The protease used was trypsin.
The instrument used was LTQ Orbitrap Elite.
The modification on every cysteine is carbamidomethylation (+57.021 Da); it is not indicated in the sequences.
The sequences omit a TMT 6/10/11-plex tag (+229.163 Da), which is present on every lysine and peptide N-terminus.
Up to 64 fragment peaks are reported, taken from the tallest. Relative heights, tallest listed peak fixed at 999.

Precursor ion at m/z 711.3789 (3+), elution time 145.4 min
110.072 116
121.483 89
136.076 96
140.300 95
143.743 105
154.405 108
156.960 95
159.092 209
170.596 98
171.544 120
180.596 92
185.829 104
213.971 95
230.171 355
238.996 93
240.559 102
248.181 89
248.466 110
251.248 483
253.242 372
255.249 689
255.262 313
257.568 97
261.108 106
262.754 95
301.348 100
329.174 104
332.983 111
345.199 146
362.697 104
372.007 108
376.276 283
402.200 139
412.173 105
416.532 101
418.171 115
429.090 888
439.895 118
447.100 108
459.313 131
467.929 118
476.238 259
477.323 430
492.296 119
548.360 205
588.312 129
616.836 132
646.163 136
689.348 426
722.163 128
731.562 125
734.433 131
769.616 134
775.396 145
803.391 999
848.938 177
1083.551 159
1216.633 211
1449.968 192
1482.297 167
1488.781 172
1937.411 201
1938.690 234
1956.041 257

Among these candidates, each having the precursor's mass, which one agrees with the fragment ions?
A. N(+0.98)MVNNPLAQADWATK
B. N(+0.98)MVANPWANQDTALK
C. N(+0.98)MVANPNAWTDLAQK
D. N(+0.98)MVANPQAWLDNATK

Answer: A

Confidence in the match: very strong, 99%
Ion assignments:
W immonium 159.09
tag ion 230.17
b1 345.20
y1 376.28
y2-H2O 459.31
b2 476.24
y2 477.32
y3 548.36
b4 689.35
y4 734.43
a5 775.40
b5 803.39